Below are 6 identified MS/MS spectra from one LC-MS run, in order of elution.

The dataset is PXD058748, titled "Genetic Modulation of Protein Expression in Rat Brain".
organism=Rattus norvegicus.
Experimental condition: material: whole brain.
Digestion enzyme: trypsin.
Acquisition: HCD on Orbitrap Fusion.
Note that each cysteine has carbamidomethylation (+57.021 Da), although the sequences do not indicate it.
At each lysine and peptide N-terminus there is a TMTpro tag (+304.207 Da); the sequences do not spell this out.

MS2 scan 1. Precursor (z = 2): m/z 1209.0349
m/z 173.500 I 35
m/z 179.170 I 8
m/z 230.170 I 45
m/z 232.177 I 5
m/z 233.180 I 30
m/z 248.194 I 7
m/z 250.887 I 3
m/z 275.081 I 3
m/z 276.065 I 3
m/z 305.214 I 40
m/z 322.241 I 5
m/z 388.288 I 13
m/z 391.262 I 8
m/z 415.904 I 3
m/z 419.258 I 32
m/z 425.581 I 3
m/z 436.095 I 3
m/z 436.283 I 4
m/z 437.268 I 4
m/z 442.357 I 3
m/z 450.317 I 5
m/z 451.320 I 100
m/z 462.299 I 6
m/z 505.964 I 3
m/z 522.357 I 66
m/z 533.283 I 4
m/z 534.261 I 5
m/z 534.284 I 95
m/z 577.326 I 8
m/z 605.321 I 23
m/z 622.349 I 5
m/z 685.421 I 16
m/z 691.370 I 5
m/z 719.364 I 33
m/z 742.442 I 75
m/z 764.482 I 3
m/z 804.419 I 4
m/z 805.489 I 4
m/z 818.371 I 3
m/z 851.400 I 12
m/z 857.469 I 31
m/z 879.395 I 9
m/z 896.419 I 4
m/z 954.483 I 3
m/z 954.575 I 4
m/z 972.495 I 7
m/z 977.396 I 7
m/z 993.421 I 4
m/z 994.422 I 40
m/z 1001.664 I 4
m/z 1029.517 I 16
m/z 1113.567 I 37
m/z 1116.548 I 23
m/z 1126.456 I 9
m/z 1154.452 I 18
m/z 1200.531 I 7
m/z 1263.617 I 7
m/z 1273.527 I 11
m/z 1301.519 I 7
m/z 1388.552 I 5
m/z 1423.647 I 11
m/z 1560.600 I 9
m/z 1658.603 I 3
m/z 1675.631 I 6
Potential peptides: {"NDANCDCFSGDDGYAK": "99%"}
Bonds covered: 15 of 15
Neutral mass: 2416.055 Da
Assignments: [(451.320, "y_1"), (522.357, "y_2"), (685.421, "y_3"), (742.442, "y_4"), (857.469, "y_5"), (972.495, "y_6"), (1029.517, "y_7"), (1116.548, "y_8"), (1263.617, "y_9"), (1423.647, "y_10"), (419.258, "b_1"), (534.284, "b_2"), (605.321, "b_3"), (719.364, "b_4"), (879.395, "b_5"), (994.422, "b_6"), (1154.452, "b_7"), (1301.519, "b_8"), (1388.552, "b_9"), (1560.600, "b_11"), (1675.631, "b_12"), (954.483, "y_6-H2O"), (977.396, "b_6-NH3"), (1658.603, "b_12-NH3"), (391.262, "a_1"), (577.326, "a_3"), (691.370, "a_4"), (851.400, "a_5"), (1126.456, "a_7"), (1273.527, "a_8"), (1200.531, "parent-NH3^2"), (275.081, "NC internal"), (276.065, "CD internal"), (436.095, "CDC internal"), (305.214, "cleaved tag")]

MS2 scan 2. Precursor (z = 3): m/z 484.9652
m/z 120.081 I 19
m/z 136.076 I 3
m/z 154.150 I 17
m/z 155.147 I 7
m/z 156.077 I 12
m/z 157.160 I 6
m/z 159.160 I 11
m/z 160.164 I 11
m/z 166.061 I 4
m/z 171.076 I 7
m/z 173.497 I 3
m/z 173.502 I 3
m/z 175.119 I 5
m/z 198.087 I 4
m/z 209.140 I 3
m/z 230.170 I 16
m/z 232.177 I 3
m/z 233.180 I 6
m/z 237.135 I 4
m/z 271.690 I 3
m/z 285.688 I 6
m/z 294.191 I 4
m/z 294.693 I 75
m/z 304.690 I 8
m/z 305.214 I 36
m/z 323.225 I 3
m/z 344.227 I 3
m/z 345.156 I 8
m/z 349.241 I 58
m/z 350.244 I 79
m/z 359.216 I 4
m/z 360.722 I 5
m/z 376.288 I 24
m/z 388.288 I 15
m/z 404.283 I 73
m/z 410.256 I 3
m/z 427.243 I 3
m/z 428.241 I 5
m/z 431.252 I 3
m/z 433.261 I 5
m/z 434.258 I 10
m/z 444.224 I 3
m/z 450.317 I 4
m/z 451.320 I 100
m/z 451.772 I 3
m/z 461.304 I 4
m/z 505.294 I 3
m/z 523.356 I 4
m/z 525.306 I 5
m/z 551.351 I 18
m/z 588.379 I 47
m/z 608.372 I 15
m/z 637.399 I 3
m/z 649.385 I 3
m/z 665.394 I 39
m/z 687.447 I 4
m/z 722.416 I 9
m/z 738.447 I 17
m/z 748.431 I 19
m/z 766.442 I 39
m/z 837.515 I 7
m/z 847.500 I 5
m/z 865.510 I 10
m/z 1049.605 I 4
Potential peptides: {"VFGGTVHK": "99%"}
Bonds covered: 7 of 7
Neutral mass: 1451.874 Da
Assignments: [(451.320, "y_1"), (588.379, "y_2"), (294.693, "y_2^2"), (687.447, "y_3"), (344.227, "y_3^2"), (451.772, "y_6^2"), (1049.605, "y_7"), (525.306, "y_7^2"), (404.283, "b_1"), (551.351, "b_2"), (608.372, "b_3"), (665.394, "b_4"), (766.442, "b_5"), (865.510, "b_6"), (748.431, "b_5-H2O"), (847.500, "b_6-H2O"), (376.288, "a_1"), (523.356, "a_2"), (637.399, "a_4"), (738.447, "a_5"), (837.515, "a_6"), (209.140, "VH-CO internal"), (237.135, "VH internal"), (120.081, "immonium F"), (305.214, "cleaved tag")]

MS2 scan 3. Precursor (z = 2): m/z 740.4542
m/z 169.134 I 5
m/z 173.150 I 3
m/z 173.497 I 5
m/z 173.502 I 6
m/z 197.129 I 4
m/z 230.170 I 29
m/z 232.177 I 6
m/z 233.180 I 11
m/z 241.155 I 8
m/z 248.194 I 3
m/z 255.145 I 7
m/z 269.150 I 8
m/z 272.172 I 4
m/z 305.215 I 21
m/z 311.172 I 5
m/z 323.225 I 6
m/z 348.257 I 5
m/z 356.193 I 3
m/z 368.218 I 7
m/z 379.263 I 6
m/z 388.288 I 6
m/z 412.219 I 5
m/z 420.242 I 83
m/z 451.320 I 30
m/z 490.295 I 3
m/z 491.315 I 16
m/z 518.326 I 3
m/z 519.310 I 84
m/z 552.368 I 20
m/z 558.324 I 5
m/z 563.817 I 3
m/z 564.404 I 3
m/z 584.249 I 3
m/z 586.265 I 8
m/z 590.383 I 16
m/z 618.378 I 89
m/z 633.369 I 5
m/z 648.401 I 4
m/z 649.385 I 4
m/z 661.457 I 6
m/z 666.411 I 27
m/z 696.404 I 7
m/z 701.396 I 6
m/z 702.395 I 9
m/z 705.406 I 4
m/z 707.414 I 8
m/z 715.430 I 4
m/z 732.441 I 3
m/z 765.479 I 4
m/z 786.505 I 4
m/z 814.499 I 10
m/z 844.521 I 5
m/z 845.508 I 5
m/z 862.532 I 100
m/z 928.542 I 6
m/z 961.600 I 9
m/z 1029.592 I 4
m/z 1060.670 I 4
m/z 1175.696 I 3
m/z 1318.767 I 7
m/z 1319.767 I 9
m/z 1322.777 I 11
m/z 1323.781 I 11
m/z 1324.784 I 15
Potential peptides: {"DVVPVNTK": "99%"}
Bonds covered: 7 of 7
Neutral mass: 1478.894 Da
Assignments: [(451.320, "y_1"), (552.368, "y_2"), (666.411, "y_3"), (765.479, "y_4"), (862.532, "y_5"), (961.600, "y_6"), (1060.670, "y_7"), (420.242, "b_1"), (519.310, "b_2"), (618.378, "b_3"), (715.430, "b_4"), (814.499, "b_5"), (928.542, "b_6"), (1029.592, "b_7"), (648.401, "y_3-H2O"), (649.385, "y_3-NH3"), (844.521, "y_5-H2O"), (845.508, "y_5-NH3"), (491.315, "a_2"), (590.383, "a_3"), (786.505, "a_5"), (169.134, "VP-CO internal"), (197.129, "VP internal"), (311.172, "PVN internal"), (412.219, "PVNT internal"), (305.215, "cleaved tag")]

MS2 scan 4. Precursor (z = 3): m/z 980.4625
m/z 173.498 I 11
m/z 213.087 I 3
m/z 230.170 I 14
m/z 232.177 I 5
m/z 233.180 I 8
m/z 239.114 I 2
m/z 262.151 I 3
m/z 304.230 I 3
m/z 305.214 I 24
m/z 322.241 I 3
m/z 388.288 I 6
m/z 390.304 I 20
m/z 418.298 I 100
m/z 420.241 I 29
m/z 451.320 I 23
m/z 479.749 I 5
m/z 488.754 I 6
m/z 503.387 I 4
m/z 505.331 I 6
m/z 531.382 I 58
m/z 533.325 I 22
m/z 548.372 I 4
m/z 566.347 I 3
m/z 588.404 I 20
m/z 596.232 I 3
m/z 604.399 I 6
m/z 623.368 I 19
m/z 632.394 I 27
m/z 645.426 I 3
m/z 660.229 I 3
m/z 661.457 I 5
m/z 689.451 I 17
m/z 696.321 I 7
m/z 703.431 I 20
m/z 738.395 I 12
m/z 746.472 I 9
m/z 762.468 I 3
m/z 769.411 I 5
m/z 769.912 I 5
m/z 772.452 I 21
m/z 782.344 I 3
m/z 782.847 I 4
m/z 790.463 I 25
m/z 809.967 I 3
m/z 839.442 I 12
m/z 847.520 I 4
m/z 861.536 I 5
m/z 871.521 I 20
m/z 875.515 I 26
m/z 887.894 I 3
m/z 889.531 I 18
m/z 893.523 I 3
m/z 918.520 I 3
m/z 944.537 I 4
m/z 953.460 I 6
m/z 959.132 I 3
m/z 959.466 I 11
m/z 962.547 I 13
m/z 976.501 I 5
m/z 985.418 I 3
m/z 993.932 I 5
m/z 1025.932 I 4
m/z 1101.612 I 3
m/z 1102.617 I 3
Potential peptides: {"DLVASVPDM[Oxidation]QGDGEDNHTDGDK": "99%"}
Bonds covered: 15 of 21
Neutral mass: 2938.366 Da
Assignments: [(451.320, "y_1"), (566.347, "y_2"), (623.368, "y_3"), (738.395, "y_4"), (839.442, "y_5"), (976.501, "y_6"), (488.754, "y_6^2"), (696.321, "y_10^2"), (782.344, "y_12^2"), (1025.932, "y_16^2"), (420.241, "b_1"), (533.325, "b_2"), (632.394, "b_3"), (703.431, "b_4"), (790.463, "b_5"), (889.531, "b_6"), (1101.612, "b_8"), (959.466, "y_6-NH3"), (479.749, "y_6-H2O^2"), (993.932, "y_16-CH4SO^2"), (772.452, "b_5-H2O"), (871.521, "b_6-H2O"), (505.331, "a_2"), (604.399, "a_3"), (762.468, "a_5"), (861.536, "a_6"), (959.132, "parent-CH4SO^3"), (213.087, "PD internal"), (239.114, "HT internal"), (660.229, "PDM[Oxidation]QGD internal"), (305.214, "cleaved tag"), (782.847, "y_12^2 isotope"), (1102.617, "b_8 isotope")]

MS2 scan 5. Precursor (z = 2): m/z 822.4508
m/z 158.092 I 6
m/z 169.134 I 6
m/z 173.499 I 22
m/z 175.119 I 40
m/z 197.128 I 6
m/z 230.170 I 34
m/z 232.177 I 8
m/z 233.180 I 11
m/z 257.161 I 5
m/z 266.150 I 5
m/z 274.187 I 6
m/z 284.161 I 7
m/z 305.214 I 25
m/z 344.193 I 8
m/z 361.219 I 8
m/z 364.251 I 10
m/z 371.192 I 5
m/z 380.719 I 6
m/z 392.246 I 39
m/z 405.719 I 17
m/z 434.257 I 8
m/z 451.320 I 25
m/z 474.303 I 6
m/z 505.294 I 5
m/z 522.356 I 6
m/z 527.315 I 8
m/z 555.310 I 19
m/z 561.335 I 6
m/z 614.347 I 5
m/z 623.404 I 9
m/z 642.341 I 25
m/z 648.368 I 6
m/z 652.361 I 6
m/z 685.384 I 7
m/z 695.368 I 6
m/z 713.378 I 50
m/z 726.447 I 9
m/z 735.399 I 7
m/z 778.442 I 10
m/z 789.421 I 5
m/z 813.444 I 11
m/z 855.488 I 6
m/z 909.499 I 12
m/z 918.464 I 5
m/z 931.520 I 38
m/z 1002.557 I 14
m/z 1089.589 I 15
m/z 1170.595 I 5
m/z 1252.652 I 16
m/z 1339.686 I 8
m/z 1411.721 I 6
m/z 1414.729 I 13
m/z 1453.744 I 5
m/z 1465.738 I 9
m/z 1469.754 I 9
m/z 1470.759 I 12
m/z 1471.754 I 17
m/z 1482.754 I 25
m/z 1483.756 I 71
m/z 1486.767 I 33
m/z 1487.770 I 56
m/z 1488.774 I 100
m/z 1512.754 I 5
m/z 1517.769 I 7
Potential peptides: {"EAFHEFQK": "85%", "something unlisted": "15%"}
Bonds covered: 6 of 7
Neutral mass: 1642.887 Da
Assignments: [(451.320, "y_1"), (726.447, "y_3"), (855.488, "y_4"), (434.257, "b_1"), (505.294, "b_2"), (652.361, "b_3"), (789.421, "b_4"), (918.464, "b_5"), (813.444, "parent-H2O^2"), (305.214, "cleaved tag")]

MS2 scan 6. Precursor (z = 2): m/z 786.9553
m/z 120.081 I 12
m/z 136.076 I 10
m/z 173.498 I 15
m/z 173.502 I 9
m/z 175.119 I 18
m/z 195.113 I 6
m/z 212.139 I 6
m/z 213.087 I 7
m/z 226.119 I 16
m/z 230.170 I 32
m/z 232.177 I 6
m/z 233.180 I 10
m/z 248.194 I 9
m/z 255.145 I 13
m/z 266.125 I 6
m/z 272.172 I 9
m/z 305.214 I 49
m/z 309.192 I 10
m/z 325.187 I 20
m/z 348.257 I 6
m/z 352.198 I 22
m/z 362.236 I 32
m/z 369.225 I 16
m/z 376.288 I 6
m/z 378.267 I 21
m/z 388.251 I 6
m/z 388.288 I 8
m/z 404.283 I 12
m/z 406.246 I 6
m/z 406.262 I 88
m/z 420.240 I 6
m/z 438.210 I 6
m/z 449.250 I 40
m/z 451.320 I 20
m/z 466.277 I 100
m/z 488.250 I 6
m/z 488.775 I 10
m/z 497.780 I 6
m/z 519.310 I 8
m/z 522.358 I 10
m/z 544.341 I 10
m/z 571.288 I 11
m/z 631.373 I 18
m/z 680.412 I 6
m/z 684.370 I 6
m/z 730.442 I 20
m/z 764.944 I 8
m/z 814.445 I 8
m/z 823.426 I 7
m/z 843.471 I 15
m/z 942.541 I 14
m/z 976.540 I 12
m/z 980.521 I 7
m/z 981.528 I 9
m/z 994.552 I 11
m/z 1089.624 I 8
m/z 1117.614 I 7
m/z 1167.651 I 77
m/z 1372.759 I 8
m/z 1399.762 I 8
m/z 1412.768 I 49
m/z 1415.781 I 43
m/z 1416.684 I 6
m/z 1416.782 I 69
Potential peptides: {"TPQVYTIPPPR": "99%"}
Bonds covered: 9 of 10
Neutral mass: 1571.896 Da
Assignments: [(175.119, "y_1"), (272.172, "y_2"), (369.225, "y_3"), (466.277, "y_4"), (680.412, "y_6"), (843.471, "y_7"), (942.541, "y_8"), (1167.651, "y_10"), (406.262, "b_1"), (631.373, "b_3"), (730.442, "b_4"), (994.552, "b_6"), (255.145, "y_2-NH3"), (352.198, "y_3-NH3"), (449.250, "y_4-NH3"), (976.540, "b_6-H2O"), (1089.624, "b_7-H2O"), (378.267, "a_1"), (195.113, "PP internal"), (226.119, "PQ internal"), (325.187, "PQV internal"), (488.250, "PQVY internal"), (136.076, "immonium Y"), (305.214, "cleaved tag")]